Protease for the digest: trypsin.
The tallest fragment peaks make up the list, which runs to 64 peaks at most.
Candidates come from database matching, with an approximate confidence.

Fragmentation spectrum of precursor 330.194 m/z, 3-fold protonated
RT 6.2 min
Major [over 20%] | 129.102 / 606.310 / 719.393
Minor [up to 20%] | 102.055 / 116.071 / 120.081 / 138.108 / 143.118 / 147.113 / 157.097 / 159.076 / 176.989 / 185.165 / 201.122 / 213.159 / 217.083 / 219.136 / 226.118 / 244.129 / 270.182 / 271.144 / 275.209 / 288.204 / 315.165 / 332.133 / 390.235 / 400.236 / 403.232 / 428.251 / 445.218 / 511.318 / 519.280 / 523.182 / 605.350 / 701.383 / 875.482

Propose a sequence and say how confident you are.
{"IGVLSEDKK": "high, 99%"}

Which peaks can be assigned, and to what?
imm E 102.055; y1-H2O 129.102; y2^2 138.108; a2 143.118; y1 147.113; internal-GV 157.097; internal-VL-CO 185.165; internal-LS 201.122; internal-VL 213.159; internal-SE 217.083; internal-DK 244.129; b3 270.182; y2 275.209; y3 390.235; y4 519.280; y5 606.310; y6-H2O 701.383; y6 719.393; y8 875.482

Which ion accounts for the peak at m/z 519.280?
mz=519.280; ion=y4; description=the last 4 residues (EDKK), charge 1+

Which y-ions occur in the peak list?
y1, y2, y3, y4, y5, y6 and y8.